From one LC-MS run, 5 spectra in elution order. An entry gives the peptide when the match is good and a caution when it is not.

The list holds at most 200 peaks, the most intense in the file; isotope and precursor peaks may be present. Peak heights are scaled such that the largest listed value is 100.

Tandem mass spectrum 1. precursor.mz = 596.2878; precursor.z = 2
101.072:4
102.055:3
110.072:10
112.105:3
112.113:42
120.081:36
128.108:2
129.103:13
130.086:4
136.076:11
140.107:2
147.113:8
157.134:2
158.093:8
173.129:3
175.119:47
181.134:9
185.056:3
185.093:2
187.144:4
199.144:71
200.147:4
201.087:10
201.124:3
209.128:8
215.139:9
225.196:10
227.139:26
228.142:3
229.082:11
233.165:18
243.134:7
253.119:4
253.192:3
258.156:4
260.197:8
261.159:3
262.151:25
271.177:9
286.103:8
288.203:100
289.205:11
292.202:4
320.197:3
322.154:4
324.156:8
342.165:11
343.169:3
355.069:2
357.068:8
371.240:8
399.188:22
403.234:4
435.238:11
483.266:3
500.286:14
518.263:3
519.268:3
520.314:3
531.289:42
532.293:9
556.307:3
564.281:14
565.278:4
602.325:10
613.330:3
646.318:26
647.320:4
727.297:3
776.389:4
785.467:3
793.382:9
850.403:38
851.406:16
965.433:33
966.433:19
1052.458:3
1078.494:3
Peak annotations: 175.119 [y(1)] | 288.203 [y(2)] | 793.382 [y(7)] | 850.403 [y(8)] | 965.433 [y(9)] | 1052.458 [y(10)] | 140.107 [b(1)] | 227.139 [b(2)] | 342.165 [b(3)] | 399.188 [b(4)] | 158.093 [y(1)-NH3] | 271.177 [y(2)-NH3] | 209.128 [b(2)-H2O] | 324.156 [b(3)-H2O] | 112.113 [a(1)] | 199.144 [a(2)] | 200.147 [a(2)+i] | 228.142 [b(2)+i] | 289.205 [y(2)+i] | 343.169 [b(3)+i] | 851.406 [y(8)+i] | 966.433 [y(9)+i]
Suggested sequence: [+26.0157]-LSDGDMTSALR
Certainty: highly likely

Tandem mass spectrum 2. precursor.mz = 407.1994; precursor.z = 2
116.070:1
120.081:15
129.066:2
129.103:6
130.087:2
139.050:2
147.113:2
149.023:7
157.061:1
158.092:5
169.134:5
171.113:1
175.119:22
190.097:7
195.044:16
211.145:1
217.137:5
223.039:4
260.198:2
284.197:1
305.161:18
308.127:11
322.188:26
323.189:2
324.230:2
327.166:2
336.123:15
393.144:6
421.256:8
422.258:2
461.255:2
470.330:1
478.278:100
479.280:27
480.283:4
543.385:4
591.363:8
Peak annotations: 175.119 [y(1)] | 322.188 [y(2)] | 421.256 [y(3)] | 478.278 [y(4)] | 591.363 [y(5)] | 223.039 [b(2)] | 336.123 [b(3)] | 393.144 [b(4)] | 158.092 [y(1)-NH3] | 305.161 [y(2)-NH3] | 461.255 [y(4)-NH3] | 195.044 [a(2)] | 308.127 [a(3)] | 171.113 [int. LG] | 120.081 [F immonium] | 323.189 [y(2)+i] | 422.258 [y(3)+i] | 479.280 [y(4)+i] | 480.283 [y(4)+2i]
Suggested sequence: C[+47.9847]ALGVFR
Certainty: highly likely

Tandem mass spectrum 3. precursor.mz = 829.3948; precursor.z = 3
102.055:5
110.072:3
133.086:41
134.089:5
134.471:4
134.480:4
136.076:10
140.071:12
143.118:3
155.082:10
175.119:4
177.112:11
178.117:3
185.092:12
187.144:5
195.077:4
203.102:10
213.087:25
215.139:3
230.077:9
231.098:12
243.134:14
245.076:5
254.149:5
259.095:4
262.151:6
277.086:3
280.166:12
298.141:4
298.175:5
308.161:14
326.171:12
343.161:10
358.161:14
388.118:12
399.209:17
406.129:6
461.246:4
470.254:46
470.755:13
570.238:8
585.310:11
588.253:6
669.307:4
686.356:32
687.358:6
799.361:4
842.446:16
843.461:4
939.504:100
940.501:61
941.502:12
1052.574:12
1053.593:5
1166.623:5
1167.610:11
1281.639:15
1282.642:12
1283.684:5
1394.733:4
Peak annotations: 175.119 [y(1)] | 262.151 [y(2)] | 399.209 [y(3)] | 585.310 [y(5)] | 686.356 [y(6)] | 842.446 [y(8)] | 939.504 [y(9)] | 470.254 [y(9)(2+)] | 1052.574 [y(10)] | 1167.610 [y(11)] | 1281.639 [y(12)] | 1394.733 [y(13)] | 231.098 [b(2)] | 588.253 [b(5)] | 461.246 [y(9)-H2O(2+)] | 213.087 [b(2)-H2O] | 326.171 [b(3)-H2O] | 570.238 [b(5)-H2O] | 669.307 [b(6)-H2O] | 102.055 [a(1)] | 203.102 [a(2)] | 155.082 [int. PG] | 187.144 [int. TI-CO] | 215.139 [int. TI] | 230.077 [int. NN[+0.9840]] | 243.134 [int. IE] | 245.076 [int. ED] | 254.149 [int. PGV] | 277.086 [int. EM[+15.9949]] | 343.161 [int. LNN[+0.9840]] | 358.161 [int. IED] | 388.118 [int. EEM[+15.9949]-H2O] | 406.129 [int. EEM[+15.9949]] | 110.072 [H immonium] | 470.755 [y(9)(2+)+i] | 687.358 [y(6)+i] | 940.501 [y(9)+i] | 941.502 [y(9)+2i] | 1282.642 [y(12)+i]
Suggested sequence: ETIEDVEEM[+15.9949]LNN[+0.9840]LPGVTSVHSR
Certainty: about even
Alternative assignments: ETIEDVEEM[+15.9949]LN[+0.9840]NLPGVTSVHSR - less likely
Localization is not certain.

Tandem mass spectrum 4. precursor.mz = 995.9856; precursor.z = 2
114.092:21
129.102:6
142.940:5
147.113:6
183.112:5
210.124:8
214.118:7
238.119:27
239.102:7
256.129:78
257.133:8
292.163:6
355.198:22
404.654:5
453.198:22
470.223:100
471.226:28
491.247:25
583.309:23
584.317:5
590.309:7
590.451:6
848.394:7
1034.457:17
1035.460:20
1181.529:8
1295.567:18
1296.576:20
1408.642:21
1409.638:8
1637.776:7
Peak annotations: 147.113 [y(1)] | 491.247 [y(4)] | 590.309 [y(5)] | 848.394 [y(7)] | 1034.457 [y(9)] | 1181.529 [y(10)] | 1295.567 [y(11)] | 1408.642 [y(12)] | 256.129 [b(2)] | 355.198 [b(3)] | 470.223 [b(4)] | 583.309 [b(5)] | 129.102 [y(1)-H2O] | 238.119 [b(2)-H2O] | 239.102 [b(2)-NH3] | 453.198 [b(4)-NH3] | 114.092 [a(1)] | 214.118 [int. NV] | 257.133 [b(2)+i] | 471.226 [b(4)+i] | 584.317 [b(5)+i] | 1035.460 [y(9)+i] | 1296.576 [y(11)+i] | 1409.638 [y(12)+i]
Suggested sequence: [+42.0106]-VNVDIINFGEEEVNTEK
Certainty: highly likely

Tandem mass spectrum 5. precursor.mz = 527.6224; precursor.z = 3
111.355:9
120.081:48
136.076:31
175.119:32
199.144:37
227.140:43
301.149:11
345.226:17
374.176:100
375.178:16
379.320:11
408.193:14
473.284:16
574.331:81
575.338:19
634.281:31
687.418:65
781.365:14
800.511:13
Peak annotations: 175.119 [y(1)] | 345.226 [y(3)] | 473.284 [y(4)] | 574.331 [y(5)] | 687.418 [y(6)] | 800.511 [y(7)] | 227.140 [b(2)] | 374.176 [b(3)] | 781.365 [b(6)] | 199.144 [a(2)] | 301.149 [int. TQA] | 408.193 [int. PYF] | 120.081 [F immonium] | 136.076 [Y immonium] | 375.178 [b(3)+i] | 575.338 [y(5)+i]
Suggested sequence: [+26.0157]-SLM[+15.9949]PYFLLTQAVR
Certainty: highly likely

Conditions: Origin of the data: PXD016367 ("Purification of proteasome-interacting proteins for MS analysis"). This one is from Homo sapiens. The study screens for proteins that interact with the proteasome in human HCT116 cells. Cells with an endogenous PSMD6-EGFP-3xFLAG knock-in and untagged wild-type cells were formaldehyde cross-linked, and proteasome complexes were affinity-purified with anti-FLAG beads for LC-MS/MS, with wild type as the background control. Sample conditions: strain: HCT116; material: cells; genotype: PSMD6-EGFP-3xFLAG knock-in (homozygous); treatment: formaldehyde cross-linking 0.2%; extract: anti-FLAG pull-down, FLAG peptide elution. enzyme=trypsin. Fragment spectra were generated by HCD and measured on Q Exactive.